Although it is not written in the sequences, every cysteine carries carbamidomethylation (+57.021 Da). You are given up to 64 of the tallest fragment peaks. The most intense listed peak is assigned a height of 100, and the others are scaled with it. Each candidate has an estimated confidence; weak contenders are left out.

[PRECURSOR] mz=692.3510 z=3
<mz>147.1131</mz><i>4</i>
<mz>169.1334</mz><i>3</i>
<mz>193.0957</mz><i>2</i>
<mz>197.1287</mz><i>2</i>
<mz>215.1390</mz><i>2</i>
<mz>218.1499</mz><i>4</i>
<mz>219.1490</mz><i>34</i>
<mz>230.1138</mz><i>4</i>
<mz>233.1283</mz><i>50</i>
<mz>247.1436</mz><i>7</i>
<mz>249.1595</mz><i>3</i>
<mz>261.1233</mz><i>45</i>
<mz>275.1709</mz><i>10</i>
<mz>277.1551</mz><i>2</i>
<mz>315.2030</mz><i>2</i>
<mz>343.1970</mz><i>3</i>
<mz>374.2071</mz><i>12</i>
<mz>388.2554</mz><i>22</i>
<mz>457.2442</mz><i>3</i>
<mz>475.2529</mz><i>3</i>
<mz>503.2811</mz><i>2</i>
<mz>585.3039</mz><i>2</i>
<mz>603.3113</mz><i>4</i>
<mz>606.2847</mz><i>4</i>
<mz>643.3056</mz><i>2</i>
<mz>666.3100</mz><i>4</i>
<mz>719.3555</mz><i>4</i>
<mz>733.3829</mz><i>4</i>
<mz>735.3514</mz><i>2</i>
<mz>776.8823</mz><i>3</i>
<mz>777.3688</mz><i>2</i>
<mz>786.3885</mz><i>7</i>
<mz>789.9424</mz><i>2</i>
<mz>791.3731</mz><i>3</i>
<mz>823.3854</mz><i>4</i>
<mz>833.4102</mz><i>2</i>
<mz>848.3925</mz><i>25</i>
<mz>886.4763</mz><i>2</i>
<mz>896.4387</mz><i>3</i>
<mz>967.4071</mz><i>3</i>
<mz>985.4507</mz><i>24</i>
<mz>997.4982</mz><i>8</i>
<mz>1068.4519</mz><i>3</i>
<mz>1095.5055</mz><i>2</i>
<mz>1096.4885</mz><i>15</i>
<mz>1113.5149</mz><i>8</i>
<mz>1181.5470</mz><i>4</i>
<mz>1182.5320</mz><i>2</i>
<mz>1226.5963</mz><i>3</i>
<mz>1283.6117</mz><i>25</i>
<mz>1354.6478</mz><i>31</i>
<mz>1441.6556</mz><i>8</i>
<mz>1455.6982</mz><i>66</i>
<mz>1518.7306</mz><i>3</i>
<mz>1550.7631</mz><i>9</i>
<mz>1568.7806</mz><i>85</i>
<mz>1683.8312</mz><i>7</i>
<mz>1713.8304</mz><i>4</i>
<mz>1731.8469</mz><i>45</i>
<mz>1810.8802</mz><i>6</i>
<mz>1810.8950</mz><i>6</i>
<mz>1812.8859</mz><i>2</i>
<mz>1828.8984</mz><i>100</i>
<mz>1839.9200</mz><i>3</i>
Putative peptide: FVPYLTAGIQHGCQDLGAK
Match probability: 99%
Competing matches: n/a
Mods: only the fixed ones; Formula: C93H143N25O27S; Matched intensity: 87%; Cleavages seen: 16 of 18; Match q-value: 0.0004; Protein match: Inosine-5'-monophosphate dehydrogenase (NEMVEDRAFT_v1g177384, A7RG06); Location: 456-474
Interpreted peaks: 1828.8984 y17+, 1568.7806 y15+, 1455.6982 y14+, 233.1283 int. PY-CO, 261.1233 int. PY, 1731.8469 y16+, 219.1490 a2+, 1354.6478 y13+, 1283.6117 y12+, 848.3925 y8+, 985.4507 y9+, 388.2554 y4+, 1096.4885 y10-NH3+, 374.2071 int. PYL, 275.1709 y3+, 1550.7631 y15-H2O+, 1113.5149 y10+, 247.1436 b2+, 1810.8950 y17-H2O+, 230.1138 int. TAG, 147.1131 y1+, 1713.8304 y16-H2O+, 603.3113 int. PYLTAG, 218.1499 y2+, 791.3731 y7+, 343.1970 int. LTAG, 169.1334 int. VP-CO, 475.2529 int. PYLT, 1226.5963 y11+, 249.1595 int. YL-CO, 503.2811 y5+, 277.1551 int. YL, 197.1287 int. VP, 1095.5055 y10-H2O+, 215.1390 int. LT

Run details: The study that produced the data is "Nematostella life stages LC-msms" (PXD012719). Taxonomy: Nematostella vectensis. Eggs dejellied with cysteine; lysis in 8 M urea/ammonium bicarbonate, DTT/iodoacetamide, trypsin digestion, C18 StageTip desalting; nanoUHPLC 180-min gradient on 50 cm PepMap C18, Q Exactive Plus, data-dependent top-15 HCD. Protein cleavage by trypsin. Peaks come from MaxQuant's processed lists, in which most multiply charged fragments are given as 1+.